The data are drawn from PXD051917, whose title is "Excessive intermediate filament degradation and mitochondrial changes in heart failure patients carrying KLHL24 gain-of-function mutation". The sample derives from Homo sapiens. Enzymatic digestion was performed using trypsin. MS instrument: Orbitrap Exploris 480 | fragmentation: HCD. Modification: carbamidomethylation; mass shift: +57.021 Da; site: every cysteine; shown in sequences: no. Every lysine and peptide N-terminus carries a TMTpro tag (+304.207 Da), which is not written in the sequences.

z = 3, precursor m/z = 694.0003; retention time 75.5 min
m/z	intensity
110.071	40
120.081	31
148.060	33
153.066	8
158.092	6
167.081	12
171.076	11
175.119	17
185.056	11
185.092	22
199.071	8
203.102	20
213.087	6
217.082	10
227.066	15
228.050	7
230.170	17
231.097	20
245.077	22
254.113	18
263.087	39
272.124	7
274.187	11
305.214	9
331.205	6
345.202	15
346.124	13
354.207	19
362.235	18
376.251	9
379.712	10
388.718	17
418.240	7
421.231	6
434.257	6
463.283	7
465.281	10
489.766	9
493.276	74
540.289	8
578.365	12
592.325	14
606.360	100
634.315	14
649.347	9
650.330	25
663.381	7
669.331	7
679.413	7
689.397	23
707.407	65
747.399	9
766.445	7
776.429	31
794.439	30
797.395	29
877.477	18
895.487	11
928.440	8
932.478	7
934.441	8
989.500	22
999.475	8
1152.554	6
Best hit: ETDFMAFHQEHEVR
Match confidence: confident, 99%
Other candidates: n/a
Modified residues: only the fixed ones
Molecular formula: C85[13C]7H135N23[15N]2O28S
Matched intensity: 20%
Protein match: SUN domain-containing protein 1 (SUN1, O94901)
Position in protein: 421-434
Neutral mass: 2078.979 Da
Order taken from the database: T2-D3, H8-Q9, H11-E12
Assigned peaks:
- immonium H, 110.071
- immonium F, 120.081
- y1-NH3, 158.092
- y1, 175.119
- y2, 274.187
- whole tag, 305.214
- b1, 434.257
- y4, 540.289
- b3, 650.330
- y5, 669.331
- b4, 797.395
- b5, 928.440
- y7, 934.441
- b6, 999.475
- y9, 1152.554
Likely interfering peptide: ASEGQGSGLGGQLSEVSGR [z=3] - y4 418.240, b2 463.283, b3 592.325, y6 634.315, b4 649.347, y7 747.399, y9 932.478, y10 989.500